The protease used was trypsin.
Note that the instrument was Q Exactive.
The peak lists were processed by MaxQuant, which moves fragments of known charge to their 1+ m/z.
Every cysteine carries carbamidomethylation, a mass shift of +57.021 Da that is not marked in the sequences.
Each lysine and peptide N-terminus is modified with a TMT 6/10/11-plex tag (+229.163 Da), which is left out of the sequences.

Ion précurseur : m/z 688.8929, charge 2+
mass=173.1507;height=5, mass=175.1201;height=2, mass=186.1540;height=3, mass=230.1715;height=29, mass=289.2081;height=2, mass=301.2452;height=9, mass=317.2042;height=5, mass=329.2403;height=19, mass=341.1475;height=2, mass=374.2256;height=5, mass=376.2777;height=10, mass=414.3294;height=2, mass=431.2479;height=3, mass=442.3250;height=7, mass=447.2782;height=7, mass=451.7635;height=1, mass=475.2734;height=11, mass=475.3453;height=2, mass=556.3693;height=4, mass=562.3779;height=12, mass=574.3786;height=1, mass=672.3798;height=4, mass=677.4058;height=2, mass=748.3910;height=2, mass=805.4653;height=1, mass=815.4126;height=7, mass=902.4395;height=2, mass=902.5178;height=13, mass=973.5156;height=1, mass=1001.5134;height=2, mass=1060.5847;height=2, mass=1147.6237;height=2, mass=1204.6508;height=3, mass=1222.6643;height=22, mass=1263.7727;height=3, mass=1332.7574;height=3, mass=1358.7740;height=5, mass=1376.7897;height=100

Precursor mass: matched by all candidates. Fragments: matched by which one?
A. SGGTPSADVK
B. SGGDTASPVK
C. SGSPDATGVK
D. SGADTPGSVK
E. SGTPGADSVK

E. b and y ions that find a matching peak: 8 for A, 8 for B, 7 for C, 9 for D and 14 for E.

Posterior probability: 99%
Assignments:
376.2777,y1
475.3453,y2
562.3779,y3
677.4058,y4
805.4653,y6
902.5178,y7
451.7635,y7^2
1060.5847,y9
317.2042,b1
374.2256,b2
475.2734,b3
815.4126,b7
902.4395,b8
1001.5134,b9
289.2081,a1
447.2782,a3
973.5156,a9
1376.7897,parent
341.1475,int(PGAD)
230.1715,cleaved tag